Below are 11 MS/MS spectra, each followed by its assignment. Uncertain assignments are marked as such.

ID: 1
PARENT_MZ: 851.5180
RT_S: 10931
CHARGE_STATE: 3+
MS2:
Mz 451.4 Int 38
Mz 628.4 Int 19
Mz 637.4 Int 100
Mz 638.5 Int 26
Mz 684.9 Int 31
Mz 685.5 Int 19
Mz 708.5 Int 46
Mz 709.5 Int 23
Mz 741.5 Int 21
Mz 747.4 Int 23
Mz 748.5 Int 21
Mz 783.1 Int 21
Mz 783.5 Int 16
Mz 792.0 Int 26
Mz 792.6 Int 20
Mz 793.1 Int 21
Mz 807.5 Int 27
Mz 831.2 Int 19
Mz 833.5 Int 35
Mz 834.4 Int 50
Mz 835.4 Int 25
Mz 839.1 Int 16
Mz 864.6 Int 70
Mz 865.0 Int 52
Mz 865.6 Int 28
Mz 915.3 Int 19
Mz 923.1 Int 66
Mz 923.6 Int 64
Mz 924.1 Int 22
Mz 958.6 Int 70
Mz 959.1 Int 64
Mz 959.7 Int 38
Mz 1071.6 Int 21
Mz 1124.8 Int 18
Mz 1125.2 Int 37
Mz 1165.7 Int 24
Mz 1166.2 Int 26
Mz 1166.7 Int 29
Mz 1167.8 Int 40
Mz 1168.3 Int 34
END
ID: (+304.21)-LLIVSNPVDILTYVAWK(+304.21)
Match probability: 0.90
Competing matches: none
Modifications: an iTRAQ 8-plex tag on the N-terminus and an iTRAQ 8-plex tag on K17 | Error: +3.2 ppm | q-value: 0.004
What each peak is: {"637.4": "y2", "958.6": "b15²⁺", "864.6": "b13-H2O²⁺", "923.1": "b14²⁺", "708.5": "y3", "451.4": "y1", "684.9": "b10²⁺", "1166.7": "y7-H2O", "807.5": "y4", "792.0": "b12²⁺", "638.5": "y2 iso1", "709.5": "y3 iso1", "747.4": "y10-H2O²⁺", "741.5": "b11²⁺", "783.1": "b12-H2O²⁺", "1071.6": "y6", "628.4": "b9²⁺"}

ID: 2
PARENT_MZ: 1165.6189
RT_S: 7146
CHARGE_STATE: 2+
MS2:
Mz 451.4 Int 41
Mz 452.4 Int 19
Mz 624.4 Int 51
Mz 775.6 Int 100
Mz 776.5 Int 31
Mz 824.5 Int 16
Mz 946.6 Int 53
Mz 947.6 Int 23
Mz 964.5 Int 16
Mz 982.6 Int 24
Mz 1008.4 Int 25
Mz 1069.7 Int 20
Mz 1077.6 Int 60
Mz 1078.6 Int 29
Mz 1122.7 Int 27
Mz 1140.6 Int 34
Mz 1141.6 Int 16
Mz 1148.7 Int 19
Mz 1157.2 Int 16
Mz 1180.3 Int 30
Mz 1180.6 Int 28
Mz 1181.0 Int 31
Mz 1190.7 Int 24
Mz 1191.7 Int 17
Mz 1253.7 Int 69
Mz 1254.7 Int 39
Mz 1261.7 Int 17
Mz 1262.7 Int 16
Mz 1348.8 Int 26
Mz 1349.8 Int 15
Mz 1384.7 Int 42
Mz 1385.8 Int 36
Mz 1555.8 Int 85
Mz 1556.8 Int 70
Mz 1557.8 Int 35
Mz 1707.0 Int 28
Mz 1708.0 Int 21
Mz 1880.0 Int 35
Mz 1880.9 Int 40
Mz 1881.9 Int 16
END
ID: (+304.21)-FGDLSSASAIMGNPQVK(+304.21)
Match probability: 0.99
Competing matches: none
Modifications: an iTRAQ 8-plex tag on the N-terminus and an iTRAQ 8-plex tag on K17 | Error: -14.1 ppm | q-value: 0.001 | Species: Rattus norvegicus
What each peak is: {"775.6": "y4", "1555.8": "b13", "1556.8": "b13 iso1", "1253.7": "b10", "1077.6": "y7", "946.6": "y6", "624.4": "b3", "1384.7": "b11", "451.4": "y1", "1880.9": "b16 iso1", "1254.7": "b10 iso1", "1385.8": "b11 iso1", "1880.0": "b16", "1140.6": "b9", "776.5": "y4 iso1", "1078.6": "y7 iso1", "1707.0": "y14", "1122.7": "b9-H2O", "1348.8": "y10", "982.6": "b7", "1190.7": "y8", "947.6": "y6 iso1", "1708.0": "y14 iso1", "1069.7": "b8", "452.4": "b1", "1191.7": "y8 iso1", "1261.7": "y9", "964.5": "b7-H2O", "1141.6": "b9 iso1", "824.5": "b5", "1262.7": "y9 iso1", "1349.8": "y10 iso1"}

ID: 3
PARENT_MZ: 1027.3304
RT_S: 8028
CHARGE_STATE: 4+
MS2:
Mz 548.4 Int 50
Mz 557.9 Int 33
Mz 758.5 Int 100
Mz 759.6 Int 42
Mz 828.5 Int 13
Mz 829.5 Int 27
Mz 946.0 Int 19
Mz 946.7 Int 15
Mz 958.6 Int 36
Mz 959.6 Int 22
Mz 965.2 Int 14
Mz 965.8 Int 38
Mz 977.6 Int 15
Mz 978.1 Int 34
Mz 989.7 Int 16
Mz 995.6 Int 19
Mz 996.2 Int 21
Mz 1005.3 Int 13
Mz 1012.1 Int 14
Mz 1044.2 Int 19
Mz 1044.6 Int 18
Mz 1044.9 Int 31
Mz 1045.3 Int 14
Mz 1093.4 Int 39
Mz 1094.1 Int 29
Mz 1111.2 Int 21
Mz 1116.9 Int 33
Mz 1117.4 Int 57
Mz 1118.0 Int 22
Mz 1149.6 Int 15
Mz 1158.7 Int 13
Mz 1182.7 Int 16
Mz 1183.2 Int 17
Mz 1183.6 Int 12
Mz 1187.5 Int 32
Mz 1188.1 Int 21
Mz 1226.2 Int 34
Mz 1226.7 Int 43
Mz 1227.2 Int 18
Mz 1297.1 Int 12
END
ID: (+304.21)-K(+304.21)YTLPPGVDPTLVSSSLSPEGTLTVEAPLPK(+304.21)
Match probability: 0.90
Competing matches: none
Modifications: an iTRAQ 8-plex tag on the N-terminus, an iTRAQ 8-plex tag on K1 and an iTRAQ 8-plex tag on K31 | Error: -9.9 ppm | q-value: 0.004 | Species: Rattus norvegicus
What each peak is: {"758.5": "y4", "548.4": "y2", "1226.7": "b18²⁺", "759.6": "y4 iso1", "958.6": "y6", "557.9": "b4²⁺", "829.5": "y5", "959.6": "y6 iso1", "946.0": "b12²⁺", "995.6": "b13²⁺", "1183.2": "b17²⁺", "1158.7": "y8", "828.5": "y13²⁺"}

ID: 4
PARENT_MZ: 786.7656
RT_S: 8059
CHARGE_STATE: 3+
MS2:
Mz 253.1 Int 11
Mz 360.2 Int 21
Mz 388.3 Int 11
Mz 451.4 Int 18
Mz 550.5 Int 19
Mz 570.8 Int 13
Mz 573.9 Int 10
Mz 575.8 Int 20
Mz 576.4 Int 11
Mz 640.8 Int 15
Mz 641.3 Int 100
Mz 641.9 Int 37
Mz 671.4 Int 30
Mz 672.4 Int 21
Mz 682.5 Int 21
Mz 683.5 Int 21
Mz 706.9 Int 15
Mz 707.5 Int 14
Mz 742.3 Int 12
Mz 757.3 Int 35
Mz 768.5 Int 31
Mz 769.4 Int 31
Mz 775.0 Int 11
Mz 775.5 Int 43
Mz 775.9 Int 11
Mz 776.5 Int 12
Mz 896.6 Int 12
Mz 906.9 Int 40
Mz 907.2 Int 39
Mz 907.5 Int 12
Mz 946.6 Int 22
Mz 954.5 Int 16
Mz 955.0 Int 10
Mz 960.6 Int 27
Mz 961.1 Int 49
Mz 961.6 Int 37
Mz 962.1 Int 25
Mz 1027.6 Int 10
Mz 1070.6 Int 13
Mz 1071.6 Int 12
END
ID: (+304.21)-FGDLSSVSAIMGNPQVK(+304.21)
Match probability: 0.90
Competing matches: none
Modifications: an iTRAQ 8-plex tag on the N-terminus and an iTRAQ 8-plex tag on K17 | Error: -5.3 ppm | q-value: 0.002
What each peak is: {"641.3": "b10²⁺", "775.5": "y4", "946.6": "y6", "575.8": "b9-H2O²⁺", "550.5": "y2", "451.4": "y1", "706.9": "b11²⁺", "388.3": "y4²⁺"}

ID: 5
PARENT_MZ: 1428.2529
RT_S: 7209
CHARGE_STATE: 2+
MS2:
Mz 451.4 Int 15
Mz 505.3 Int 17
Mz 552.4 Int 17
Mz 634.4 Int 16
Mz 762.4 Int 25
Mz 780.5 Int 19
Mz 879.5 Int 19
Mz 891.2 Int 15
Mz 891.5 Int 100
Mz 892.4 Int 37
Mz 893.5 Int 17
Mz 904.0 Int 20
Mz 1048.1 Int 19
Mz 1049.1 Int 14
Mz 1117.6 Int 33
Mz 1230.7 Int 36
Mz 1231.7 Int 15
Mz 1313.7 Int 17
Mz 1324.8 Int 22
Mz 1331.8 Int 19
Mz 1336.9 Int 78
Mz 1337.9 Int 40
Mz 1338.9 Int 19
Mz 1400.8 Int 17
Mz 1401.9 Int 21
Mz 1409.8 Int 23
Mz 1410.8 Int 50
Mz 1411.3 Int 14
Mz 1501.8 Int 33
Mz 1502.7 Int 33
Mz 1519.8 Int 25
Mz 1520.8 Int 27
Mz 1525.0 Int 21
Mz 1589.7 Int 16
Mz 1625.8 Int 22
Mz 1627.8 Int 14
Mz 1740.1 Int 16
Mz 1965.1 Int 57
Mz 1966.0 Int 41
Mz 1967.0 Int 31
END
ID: (+304.21)-AEEQEPELTSTPNFVVEVTK(+304.21)
Match probability: 0.99
Competing matches: none
Modifications: an iTRAQ 8-plex tag on the N-terminus and an iTRAQ 8-plex tag on K20 | Error: -5.2 ppm | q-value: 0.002 | Species: Rattus norvegicus
What each peak is: {"891.5": "b5", "1336.9": "y9", "1965.1": "y15", "1966.0": "y15 iso1", "1337.9": "y9 iso1", "892.4": "b5 iso1", "1230.7": "b8", "1501.8": "b11-H2O", "1502.7": "b11-H2O iso1", "1117.6": "b7", "1520.8": "b11 iso1", "762.4": "b4", "1519.8": "b11", "1625.8": "y12", "1525.0": "y11", "879.5": "y5", "1331.8": "b9", "780.5": "y4", "552.4": "y2", "505.3": "b2", "1313.7": "b9-H2O", "1400.8": "b10-H2O", "634.4": "b3", "451.4": "y1", "1231.7": "b8 iso1"}

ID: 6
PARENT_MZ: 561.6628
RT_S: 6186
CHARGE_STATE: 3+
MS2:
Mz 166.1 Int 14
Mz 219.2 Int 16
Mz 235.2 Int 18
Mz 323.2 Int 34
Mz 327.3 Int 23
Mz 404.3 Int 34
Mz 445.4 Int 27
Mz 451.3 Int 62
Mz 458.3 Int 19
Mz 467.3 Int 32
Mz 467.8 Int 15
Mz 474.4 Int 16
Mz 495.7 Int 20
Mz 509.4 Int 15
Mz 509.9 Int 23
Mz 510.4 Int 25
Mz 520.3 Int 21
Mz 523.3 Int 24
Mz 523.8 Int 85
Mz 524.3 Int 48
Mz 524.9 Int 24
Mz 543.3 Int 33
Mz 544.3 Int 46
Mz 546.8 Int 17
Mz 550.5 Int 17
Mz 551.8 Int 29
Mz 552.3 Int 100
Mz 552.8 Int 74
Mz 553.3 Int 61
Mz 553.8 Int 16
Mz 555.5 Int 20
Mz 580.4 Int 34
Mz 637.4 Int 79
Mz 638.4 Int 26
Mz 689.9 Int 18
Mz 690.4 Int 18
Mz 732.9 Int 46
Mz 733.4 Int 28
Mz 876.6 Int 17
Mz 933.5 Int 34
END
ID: (+304.21)-EVMIVGIGEK(+304.21)
Match probability: 0.99
Competing matches: none
Modifications: an iTRAQ 8-plex tag on the N-terminus and an iTRAQ 8-plex tag on K10 | Error: -13.8 ppm | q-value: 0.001
What each peak is: {"552.3": "b8²⁺", "523.8": "b7²⁺", "637.4": "y3", "451.3": "y1", "404.3": "y5²⁺", "933.5": "b6", "580.4": "y2", "543.3": "b8-H2O²⁺", "467.3": "b6²⁺", "733.4": "y4-NH3", "638.4": "y3 iso1", "510.4": "y7²⁺", "458.3": "b6-H2O²⁺", "876.6": "b5"}

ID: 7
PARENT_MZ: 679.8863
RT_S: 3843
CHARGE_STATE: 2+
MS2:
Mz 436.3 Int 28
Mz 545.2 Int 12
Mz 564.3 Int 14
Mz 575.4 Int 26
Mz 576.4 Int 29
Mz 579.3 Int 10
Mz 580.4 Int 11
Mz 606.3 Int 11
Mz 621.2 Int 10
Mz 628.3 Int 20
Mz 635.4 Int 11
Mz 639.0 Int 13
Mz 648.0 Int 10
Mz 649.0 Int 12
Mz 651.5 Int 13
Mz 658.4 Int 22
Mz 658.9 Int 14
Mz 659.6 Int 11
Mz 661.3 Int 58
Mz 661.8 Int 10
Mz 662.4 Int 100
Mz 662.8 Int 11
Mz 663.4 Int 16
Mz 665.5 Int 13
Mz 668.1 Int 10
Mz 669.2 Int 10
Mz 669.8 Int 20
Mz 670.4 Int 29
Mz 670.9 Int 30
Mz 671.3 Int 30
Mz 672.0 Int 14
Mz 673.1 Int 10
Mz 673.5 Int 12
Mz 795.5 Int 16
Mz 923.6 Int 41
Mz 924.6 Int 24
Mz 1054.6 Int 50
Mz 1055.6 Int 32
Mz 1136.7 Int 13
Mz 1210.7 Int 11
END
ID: (+304.21)-MGAHVVLTAR
Match probability: 0.90
Competing matches: none
Modifications: an iTRAQ 8-plex tag on the N-terminus | Error: -16.7 ppm | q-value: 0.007
What each peak is: {"923.6": "y9", "670.9": "prec-H2O²⁺", "436.3": "b1", "924.6": "y9 iso1", "658.4": "y6", "795.5": "y7", "564.3": "b3", "673.5": "a4"}

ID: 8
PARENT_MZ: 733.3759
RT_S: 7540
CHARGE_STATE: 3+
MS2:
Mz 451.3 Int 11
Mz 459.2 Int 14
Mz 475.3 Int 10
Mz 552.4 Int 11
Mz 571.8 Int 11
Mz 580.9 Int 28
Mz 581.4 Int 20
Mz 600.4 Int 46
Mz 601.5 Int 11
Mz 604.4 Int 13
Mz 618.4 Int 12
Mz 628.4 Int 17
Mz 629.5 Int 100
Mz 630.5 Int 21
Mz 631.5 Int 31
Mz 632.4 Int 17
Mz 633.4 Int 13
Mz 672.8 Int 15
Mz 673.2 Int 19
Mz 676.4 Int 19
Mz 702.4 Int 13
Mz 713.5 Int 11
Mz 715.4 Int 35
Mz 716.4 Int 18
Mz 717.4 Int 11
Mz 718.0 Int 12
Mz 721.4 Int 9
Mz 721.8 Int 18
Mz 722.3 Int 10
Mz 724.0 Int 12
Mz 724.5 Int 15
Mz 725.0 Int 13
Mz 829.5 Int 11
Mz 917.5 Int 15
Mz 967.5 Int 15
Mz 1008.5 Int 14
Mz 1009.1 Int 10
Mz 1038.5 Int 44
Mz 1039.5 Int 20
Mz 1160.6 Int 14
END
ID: (+304.21)-ALDFSEAPSFTQPLTNR
Match probability: 0.90
Competing matches: none
Modifications: an iTRAQ 8-plex tag on the N-terminus | Error: -12.0 ppm | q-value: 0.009 | Species: Rattus norvegicus
What each peak is: {"600.4": "y5", "1038.5": "b7", "715.4": "y13-H2O²⁺", "580.9": "y10²⁺", "1039.5": "b7 iso1", "676.4": "b10-H2O²⁺", "967.5": "b6", "724.5": "y13²⁺", "1160.6": "y10", "604.4": "b3", "829.5": "y7", "601.5": "y5 iso1"}

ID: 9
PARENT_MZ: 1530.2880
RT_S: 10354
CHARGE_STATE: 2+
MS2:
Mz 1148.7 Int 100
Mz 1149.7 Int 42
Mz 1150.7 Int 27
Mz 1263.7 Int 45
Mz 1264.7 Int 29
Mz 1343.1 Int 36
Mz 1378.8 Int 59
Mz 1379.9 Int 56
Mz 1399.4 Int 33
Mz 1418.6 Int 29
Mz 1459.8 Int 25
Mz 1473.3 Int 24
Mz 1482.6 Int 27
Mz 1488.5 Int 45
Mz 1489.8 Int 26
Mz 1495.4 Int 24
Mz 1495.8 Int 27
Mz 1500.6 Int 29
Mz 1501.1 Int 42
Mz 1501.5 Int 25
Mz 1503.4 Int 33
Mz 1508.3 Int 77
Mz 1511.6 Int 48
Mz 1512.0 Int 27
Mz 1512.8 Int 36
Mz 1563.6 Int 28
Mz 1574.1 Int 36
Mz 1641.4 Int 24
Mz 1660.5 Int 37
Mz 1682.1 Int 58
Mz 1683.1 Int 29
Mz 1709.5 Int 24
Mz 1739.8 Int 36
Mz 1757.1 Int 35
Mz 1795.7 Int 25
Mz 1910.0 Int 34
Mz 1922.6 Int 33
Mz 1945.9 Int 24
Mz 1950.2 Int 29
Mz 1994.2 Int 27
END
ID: (+304.21)-APSYGAGELLDFSLADAVNQEFLATR
Match probability: 0.60
Competing matches: none
What each peak is: {"1148.7": "y10", "1378.8": "b11", "1682.1": "y15", "1379.9": "b11 iso1", "1263.7": "y11", "1149.7": "y10 iso1", "1910.0": "y17", "1683.1": "y15 iso1", "1264.7": "y11 iso1", "1150.7": "b9"}

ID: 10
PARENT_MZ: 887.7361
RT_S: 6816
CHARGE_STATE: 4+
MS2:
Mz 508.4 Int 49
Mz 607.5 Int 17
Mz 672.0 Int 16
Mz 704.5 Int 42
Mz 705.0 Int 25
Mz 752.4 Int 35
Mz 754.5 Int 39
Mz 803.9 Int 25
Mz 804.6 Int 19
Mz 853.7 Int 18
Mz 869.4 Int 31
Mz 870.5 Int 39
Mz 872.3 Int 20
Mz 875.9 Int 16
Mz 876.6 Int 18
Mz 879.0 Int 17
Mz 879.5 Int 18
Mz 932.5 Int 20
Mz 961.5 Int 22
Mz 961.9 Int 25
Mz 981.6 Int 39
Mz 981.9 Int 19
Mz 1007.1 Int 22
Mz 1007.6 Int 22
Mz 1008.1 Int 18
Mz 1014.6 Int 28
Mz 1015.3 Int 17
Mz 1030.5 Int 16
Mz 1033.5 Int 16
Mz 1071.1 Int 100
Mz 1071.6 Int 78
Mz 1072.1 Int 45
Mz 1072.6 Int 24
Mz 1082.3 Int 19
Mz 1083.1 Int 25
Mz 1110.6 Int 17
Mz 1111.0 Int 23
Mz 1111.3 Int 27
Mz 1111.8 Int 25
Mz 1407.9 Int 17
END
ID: (+304.21)-K(+304.21)YGGPPPDSVYSGVQPGIGTEVFVGK(+304.21)
Match probability: 0.90
Competing matches: none
Modifications: an iTRAQ 8-plex tag on the N-terminus, an iTRAQ 8-plex tag on K1 and an iTRAQ 8-plex tag on K26 | Error: -9.5 ppm | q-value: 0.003
What each peak is: {"1071.1": "b15²⁺", "508.4": "y2", "704.5": "y11²⁺", "754.5": "y4", "1014.6": "b4", "1111.8": "b5", "803.9": "b10²⁺", "1007.1": "b14²⁺", "853.7": "y5", "607.5": "y3", "1110.6": "b16-H2O²⁺", "1407.9": "y11"}

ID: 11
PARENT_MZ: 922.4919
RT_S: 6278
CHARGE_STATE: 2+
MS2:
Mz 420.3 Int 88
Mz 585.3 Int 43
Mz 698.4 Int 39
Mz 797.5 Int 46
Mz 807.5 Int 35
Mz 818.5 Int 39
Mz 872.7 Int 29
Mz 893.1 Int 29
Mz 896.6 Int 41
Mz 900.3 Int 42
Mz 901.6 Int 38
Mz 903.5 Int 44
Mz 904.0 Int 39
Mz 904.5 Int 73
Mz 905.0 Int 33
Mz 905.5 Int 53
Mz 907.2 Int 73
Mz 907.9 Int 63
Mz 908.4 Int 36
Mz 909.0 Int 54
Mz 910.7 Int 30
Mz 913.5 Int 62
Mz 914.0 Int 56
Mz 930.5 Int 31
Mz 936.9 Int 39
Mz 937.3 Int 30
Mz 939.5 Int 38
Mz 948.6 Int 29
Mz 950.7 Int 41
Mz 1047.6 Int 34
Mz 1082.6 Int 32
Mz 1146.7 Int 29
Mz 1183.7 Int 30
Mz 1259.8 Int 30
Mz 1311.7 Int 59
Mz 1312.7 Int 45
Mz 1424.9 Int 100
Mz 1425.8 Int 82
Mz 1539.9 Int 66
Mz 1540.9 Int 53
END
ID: (+304.21)-DLGATWVVLGHSER
Match probability: 0.99
Competing matches: none
Modifications: an iTRAQ 8-plex tag on the N-terminus | Error: -11.0 ppm | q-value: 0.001
What each peak is: {"1424.9": "y13", "420.3": "b1", "1425.8": "y13 iso1", "913.5": "prec-H2O²⁺", "1311.7": "y12", "797.5": "y7", "1312.7": "y12 iso1", "585.3": "y5", "896.6": "y8", "698.4": "y6", "1047.6": "b7", "1082.6": "y9", "930.5": "b6-H2O", "1259.8": "b9", "1183.7": "y10", "1146.7": "b8", "948.6": "b6"}

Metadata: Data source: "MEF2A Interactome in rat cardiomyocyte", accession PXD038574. In terms of species, the sample is from Rattus norvegicus. Sample details: strain: Sprague Dawley; material: primary neonatal cardiomyocytes; treatment: anti-Flag immunoprecipitation; medium: DMEM/F12 with 10% fetal bovine serum; mixed conditions: 3 Flag-MEF2A transfected and 3 non-transfected control IPs. Protease: trypsin. Acquired on Orbitrap Fusion with CID. Expect fragment mass errors of up to 0.5 m/z.